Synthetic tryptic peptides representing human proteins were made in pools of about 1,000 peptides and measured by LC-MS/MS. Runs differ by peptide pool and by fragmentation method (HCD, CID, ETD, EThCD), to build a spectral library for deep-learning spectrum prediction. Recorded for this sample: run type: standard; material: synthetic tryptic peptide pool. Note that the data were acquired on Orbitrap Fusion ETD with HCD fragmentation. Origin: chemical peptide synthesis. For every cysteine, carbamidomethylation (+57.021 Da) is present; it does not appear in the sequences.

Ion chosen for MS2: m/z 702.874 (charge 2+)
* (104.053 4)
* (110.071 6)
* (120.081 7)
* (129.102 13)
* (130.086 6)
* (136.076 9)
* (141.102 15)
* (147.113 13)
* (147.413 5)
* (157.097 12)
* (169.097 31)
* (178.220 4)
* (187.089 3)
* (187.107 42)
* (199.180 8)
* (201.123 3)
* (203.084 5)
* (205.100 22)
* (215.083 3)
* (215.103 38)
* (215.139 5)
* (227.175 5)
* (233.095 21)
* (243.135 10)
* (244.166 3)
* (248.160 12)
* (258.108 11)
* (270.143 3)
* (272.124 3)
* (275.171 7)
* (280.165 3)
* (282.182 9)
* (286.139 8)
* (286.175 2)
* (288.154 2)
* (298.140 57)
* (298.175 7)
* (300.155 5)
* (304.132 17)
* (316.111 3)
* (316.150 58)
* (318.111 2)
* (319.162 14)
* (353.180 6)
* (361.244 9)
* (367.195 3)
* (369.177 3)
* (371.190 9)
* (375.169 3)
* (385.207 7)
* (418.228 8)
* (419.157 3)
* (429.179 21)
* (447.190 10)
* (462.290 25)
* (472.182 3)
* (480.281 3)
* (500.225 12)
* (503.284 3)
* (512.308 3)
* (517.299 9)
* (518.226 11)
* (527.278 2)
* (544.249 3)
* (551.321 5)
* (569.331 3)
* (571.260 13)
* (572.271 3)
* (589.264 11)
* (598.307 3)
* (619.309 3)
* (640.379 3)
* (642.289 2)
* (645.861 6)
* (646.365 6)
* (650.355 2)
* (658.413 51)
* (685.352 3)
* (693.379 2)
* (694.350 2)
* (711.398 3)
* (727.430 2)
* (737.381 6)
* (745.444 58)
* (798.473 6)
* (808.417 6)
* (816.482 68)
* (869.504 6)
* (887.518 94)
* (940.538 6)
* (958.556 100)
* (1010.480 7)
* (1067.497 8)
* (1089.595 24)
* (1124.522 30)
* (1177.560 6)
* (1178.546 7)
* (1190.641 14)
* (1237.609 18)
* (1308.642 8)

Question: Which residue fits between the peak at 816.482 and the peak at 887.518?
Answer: A gap of 71.036 fits alanine (A), residue mass 71.037.

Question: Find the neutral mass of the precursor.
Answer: The neutral mass is 1403.733 Da, from (m/z − 1.00728) × 2.

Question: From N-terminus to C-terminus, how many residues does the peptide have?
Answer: Length: 14 residues.

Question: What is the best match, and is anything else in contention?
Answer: DVTMAAASPVTLTK, probability 99%

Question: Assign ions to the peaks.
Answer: 104.053 = imm. M; 129.102 = y1-H2O; 130.086 = y1-NH3; 147.113 = y1; 187.107 = a2; 201.123 = internal-VT; 203.084 = internal-MA; 205.100 = internal-TM-CO; 215.083 = internal-TM-H2O; 215.103 = b2; 215.139 = internal-TL; 233.095 = internal-TM; 248.160 = y2; 280.165 = internal-PVT-H2O; 288.154 = a3; 298.140 = b3-H2O; 298.175 = internal-PVT; 304.132 = internal-TMA; 316.150 = b3; 361.244 = y3; 375.169 = internal-TMAA; 385.207 = internal-SPVT; 429.179 = b4-H2O; 447.190 = b4; 462.290 = y4; 512.308 = internal-PVTLT; 518.226 = b5; 589.264 = b6; 642.289 = b7-H2O; 658.413 = y6; 727.430 = y7-H2O; 745.444 = y7; 798.473 = y8-H2O; 816.482 = y8; 869.504 = y9-H2O; 887.518 = y9; 940.538 = y10-H2O; 958.556 = y10; 1089.595 = y11; 1190.641 = y12

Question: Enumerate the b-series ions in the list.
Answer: b2, b3, b4, b5 and b6.